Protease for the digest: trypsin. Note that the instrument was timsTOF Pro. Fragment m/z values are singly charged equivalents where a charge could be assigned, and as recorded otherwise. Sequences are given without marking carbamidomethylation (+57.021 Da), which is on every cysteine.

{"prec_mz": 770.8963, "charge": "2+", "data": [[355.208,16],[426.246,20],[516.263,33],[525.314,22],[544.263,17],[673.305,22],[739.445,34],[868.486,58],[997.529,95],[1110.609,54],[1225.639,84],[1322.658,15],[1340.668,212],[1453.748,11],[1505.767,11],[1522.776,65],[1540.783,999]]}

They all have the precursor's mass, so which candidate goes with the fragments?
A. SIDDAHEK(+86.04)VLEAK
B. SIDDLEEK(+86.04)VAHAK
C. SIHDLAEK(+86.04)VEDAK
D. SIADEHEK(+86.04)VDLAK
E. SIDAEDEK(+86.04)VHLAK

Select B (SIDDLEEK(+86.04)VAHAK).

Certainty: 90%
Peak identities: 355.208 = y3, 426.246 = y4, 525.314 = y5, 739.445 = y6, 868.486 = y7, 997.529 = y8, 1110.609 = y9, 1225.639 = y10, 1340.668 = y11, 1453.748 = y12, 544.263 = b5, 673.305 = b6, 1322.658 = y11-18, 516.263 = a5, 1540.783 = precursor